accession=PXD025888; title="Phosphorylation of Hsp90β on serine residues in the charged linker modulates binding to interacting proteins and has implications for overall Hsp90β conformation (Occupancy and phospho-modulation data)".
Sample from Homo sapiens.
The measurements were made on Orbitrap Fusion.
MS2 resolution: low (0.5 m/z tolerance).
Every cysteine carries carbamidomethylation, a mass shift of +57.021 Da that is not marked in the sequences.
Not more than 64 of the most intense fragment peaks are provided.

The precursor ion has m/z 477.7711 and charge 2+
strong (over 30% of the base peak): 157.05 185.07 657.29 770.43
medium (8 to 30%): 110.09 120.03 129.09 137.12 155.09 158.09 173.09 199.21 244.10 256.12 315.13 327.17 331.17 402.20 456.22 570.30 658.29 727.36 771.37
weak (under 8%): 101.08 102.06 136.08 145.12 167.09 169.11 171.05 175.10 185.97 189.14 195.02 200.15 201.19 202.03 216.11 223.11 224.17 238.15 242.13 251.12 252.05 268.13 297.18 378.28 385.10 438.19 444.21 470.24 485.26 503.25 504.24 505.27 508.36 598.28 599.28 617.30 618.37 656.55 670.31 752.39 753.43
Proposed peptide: AILSNEATK(+8.01) (99%)
Modified residues: a heavy SILAC label on K9
Calculated monoisotopic mass: 953.5273 Da
Intensity explained: 51%
Cleavages seen: 7 of 8
Organism: Homo sapiens
Observed mass: 953.528 Da
Order taken from the database: A1-I2
Fragment matches: a2 157.05 | y7 770.43 | b2 185.07 | y6 657.29 | y1-18 137.12 | y7 iso1 771.37 | y3 327.17 | y2 256.12 | y5 570.30 | y1 155.09 | y6 iso1 658.29 | y4 456.22 | y7-18 752.39 | y2-18 238.15 | b2-18 167.09 | y4-18 438.19